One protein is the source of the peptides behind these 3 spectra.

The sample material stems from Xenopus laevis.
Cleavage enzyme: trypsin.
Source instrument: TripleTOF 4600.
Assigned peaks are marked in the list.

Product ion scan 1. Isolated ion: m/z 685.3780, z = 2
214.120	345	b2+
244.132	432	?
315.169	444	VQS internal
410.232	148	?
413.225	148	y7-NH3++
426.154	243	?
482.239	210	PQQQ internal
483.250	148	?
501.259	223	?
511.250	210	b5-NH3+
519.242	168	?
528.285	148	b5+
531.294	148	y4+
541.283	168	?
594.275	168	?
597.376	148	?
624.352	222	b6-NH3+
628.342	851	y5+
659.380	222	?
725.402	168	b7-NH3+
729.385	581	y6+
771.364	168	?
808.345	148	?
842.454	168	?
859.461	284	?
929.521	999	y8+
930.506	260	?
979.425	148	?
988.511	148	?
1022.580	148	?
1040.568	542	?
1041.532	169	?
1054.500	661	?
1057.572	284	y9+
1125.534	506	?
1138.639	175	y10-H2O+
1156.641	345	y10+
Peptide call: NVVQSITPQQQK, probability 0.99

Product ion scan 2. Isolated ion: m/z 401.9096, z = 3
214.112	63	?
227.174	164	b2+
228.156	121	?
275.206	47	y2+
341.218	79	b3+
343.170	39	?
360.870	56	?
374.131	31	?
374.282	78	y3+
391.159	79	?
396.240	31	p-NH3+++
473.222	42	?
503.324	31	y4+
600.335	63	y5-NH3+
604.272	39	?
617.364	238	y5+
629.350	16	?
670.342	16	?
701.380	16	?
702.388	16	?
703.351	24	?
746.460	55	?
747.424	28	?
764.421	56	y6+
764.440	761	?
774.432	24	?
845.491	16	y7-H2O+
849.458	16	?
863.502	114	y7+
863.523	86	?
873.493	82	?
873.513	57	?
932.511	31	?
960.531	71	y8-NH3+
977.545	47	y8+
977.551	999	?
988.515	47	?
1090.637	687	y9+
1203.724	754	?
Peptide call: LLNVFNEVKK, probability 0.99

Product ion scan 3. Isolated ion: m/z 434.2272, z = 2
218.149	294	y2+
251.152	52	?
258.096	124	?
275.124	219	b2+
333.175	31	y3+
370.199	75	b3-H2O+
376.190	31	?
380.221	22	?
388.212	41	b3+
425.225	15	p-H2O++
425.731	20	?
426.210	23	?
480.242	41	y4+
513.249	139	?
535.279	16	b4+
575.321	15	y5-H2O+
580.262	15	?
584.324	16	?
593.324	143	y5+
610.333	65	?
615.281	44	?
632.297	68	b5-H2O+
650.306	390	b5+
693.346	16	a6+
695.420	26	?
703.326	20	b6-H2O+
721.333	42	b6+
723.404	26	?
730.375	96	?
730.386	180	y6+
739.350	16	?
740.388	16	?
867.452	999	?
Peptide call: HHLFDAK, probability 0.99

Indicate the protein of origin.
ATP synthase subunit b (atp5pb.S, Q9IAJ7).

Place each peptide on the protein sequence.
HHLFDAK (160-166), LLNVFNEVKK (182-191), NVVQSITPQQQK (218-229).

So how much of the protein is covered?
Coverage by residue: 29 of 250 (12%).